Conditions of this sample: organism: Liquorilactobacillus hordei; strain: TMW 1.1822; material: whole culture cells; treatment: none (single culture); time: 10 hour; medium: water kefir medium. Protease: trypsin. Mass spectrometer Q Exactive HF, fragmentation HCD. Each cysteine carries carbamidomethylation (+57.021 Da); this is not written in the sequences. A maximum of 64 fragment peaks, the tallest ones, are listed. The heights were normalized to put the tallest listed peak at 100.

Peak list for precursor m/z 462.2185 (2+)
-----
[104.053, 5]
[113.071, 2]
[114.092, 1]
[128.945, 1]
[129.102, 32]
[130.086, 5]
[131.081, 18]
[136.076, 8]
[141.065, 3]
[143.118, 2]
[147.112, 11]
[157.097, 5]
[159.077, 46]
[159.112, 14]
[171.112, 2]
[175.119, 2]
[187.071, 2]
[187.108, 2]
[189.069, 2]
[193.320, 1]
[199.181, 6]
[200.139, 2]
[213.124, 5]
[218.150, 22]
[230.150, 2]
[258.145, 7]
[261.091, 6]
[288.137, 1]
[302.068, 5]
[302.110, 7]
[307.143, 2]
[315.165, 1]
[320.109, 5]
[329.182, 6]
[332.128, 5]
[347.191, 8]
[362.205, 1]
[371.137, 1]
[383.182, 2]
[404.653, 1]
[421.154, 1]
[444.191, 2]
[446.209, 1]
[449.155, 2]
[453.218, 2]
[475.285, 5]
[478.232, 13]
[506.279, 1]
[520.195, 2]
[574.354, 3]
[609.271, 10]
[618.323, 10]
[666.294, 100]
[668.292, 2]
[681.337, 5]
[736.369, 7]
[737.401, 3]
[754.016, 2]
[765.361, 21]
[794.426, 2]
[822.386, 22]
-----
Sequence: TGVGMMEAK (confident, 99%)
Modified residues: none; Chemical formula: C37H66N10O13S2; Bonds covered: 8 of 8; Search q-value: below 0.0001; Protein: Elongation factor Ts (tsf, A0A3Q8CM13); Neutral mass: 922.422 Da; Stretches of unproven order: none
Peaks accounted for: 104.05 imm M; 129.10 y1-H2O; 130.09 y1-NH3; 131.08 a2; 141.07 b2-H2O; 147.11 y1; 157.10 int GV; 159.08 b2; 189.07 int GM; 200.14 y2-H2O; 218.15 y2; 230.15 a3; 258.15 b3; 261.09 int ME; 288.14 int VGM; 315.17 b4; 320.11 int GMM; 329.18 y3-H2O; 332.13 int MEA; 347.19 y3; 383.18 y7++; 446.21 b5; 449.16 int GMME; 453.22 prec-H2O++; 478.23 y4; 609.27 y5; 666.29 y6; 765.36 y7; 822.39 y8